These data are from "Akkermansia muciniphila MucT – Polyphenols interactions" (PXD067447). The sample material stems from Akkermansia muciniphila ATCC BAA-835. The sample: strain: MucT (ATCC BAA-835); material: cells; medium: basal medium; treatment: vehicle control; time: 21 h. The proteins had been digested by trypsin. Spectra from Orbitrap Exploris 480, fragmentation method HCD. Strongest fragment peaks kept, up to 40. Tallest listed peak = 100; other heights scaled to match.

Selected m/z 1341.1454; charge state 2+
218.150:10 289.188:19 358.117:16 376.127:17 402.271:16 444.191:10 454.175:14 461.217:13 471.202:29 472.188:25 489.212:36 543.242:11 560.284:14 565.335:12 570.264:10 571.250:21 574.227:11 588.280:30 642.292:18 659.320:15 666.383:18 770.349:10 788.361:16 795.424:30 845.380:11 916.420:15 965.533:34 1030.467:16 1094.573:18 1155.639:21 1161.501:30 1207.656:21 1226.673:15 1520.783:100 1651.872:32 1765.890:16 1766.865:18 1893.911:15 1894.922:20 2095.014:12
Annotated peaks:
- y2 +AK, 218.150
- y3 +A, 289.188
- y4 +L, 402.271
- y5 +Y, 565.335
- y6 +T, 666.383
- y7 +E, 795.424
- y9 +GI, 965.533
- y10 +E, 1094.573
- y11 +L, 1207.656
- y14 +PTD, 1520.783
- y18, 1893.911
- b4, 376.127
- b5 +L, 489.212
- b6 +V, 588.280
- b7 +A, 659.320
- b8 +E, 788.361
- b9 +G, 845.380
- b10 +A, 916.420
- b11 +N, 1030.467
- b12 +M, 1161.501
- b4-H2O, 358.117
- b5-H2O, 471.202
- b5-NH3, 472.188
- b6-NH3, 571.250
- b7-NH3, 642.292
- b8-H2O, 770.349
- a5, 461.217
- a6, 560.284
- internal NMPT, 444.191
- y18 M+1, 1894.922
Candidate sequences:
* NGCTLVAEGANMPTDLEGIETYLAAK [99%]
Precursor mass error: +1.4 ppm | Intensity explained: 80% | Backbone bonds with an ion: 18 of 25 | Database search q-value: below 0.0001 | Protein: Glutamate dehydrogenase (Amuc_2051, B2UP90) | Protein positions: 338-363 | Observed mass: 2680.276 Da | Residues the ladder does not order: N1-T4, P13-D15, G18-I19, A25-K26